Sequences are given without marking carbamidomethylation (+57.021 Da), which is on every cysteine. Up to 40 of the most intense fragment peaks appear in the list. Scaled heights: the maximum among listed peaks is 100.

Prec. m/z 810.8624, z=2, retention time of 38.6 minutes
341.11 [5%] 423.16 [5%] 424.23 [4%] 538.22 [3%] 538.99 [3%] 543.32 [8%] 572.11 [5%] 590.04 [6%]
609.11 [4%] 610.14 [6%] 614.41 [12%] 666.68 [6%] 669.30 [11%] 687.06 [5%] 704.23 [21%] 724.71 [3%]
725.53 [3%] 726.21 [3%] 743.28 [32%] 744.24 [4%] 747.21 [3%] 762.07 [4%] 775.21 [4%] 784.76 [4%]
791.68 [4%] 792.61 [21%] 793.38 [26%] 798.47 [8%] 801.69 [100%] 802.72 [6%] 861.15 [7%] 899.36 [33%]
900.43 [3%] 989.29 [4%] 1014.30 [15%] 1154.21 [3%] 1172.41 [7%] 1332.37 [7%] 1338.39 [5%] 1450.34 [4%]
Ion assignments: 543.32 [y4], 614.41 [y5], 743.28 [y6], 899.36 [y8], 1014.30 [y9], 1172.41 [y11], 1332.37 [y12], 666.68 [y12^2], 726.21 [y6-NH3], 590.04 [b5-NH3], 704.23 [b6-H2O], 762.07 [b7-NH3], 861.15 [b8-NH3], 989.29 [b9-H2O], 1338.39 [b12-NH3], 1450.34 [b13-H2O], 801.69 [parent-H2O^2], 744.24 [y6 M+1], 900.43 [y8 M+1]
Putative peptide: QCCGTDGVEANYIK(+6.02) (0.99)
Molecular formula: C59[13C]6H103N19O25S2; Monoisotopic mass: 1619.7015 Da; Cleavages seen: 7 of 13; Precursor neutral mass: 1619.710 Da

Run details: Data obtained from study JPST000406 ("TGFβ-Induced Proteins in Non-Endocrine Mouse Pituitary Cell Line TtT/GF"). Sample source (organism): Mus musculus. The sample: strain: TtT/GF; material: cultured cells; silac mix: vehicle (light) and SB431542 TGFβ receptor I inhibitor (heavy); fraction: fraction 3. The protease used was trypsin. MS used: LTQ Orbitrap. Fragment tolerance: 0.5 m/z.